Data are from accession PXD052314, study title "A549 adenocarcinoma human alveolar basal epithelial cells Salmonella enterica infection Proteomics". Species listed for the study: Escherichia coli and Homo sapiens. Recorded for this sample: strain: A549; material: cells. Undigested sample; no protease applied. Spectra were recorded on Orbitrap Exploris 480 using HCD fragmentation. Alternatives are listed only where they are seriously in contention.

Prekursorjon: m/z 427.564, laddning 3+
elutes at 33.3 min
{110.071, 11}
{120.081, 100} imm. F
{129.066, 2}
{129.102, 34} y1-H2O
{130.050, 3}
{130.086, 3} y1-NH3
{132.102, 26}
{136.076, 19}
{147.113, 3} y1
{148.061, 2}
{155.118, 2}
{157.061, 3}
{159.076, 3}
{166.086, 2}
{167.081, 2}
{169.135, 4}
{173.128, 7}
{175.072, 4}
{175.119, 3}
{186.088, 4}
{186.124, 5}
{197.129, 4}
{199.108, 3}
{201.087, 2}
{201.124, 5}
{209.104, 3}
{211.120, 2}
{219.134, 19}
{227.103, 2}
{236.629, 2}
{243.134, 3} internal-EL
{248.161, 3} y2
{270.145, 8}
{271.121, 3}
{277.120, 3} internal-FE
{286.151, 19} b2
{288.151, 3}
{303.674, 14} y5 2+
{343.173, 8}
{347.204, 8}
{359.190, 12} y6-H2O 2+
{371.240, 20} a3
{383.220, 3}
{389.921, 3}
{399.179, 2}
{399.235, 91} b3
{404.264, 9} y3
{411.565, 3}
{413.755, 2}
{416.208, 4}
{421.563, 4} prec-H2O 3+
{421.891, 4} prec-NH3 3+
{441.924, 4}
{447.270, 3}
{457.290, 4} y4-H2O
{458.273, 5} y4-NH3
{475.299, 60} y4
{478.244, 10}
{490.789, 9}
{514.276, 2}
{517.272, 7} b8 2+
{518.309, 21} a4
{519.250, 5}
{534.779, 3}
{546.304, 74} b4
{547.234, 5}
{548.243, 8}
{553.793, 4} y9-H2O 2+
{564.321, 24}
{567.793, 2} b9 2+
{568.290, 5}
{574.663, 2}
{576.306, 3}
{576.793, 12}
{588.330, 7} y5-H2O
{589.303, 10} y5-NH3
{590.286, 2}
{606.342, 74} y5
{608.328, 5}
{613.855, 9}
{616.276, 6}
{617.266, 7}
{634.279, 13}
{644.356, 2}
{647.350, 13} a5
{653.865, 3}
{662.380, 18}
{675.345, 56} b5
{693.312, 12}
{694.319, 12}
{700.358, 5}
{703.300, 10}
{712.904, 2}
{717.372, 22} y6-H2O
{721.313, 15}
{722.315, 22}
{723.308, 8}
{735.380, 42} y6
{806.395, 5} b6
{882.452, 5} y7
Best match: RELFEMARTK - confident
PTMs: none; Chemical formula: C55H93N17O16S; Monoisotopic mass: 1279.6707 Da; Share of listed intensity explained: 62%; Bond coverage: 8 of 9; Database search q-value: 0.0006; Protein: 26S proteasome regulatory subunit 7 (PSMC2, P35998); Position in protein: 258-267; Order not shown by the fragments: R1-E2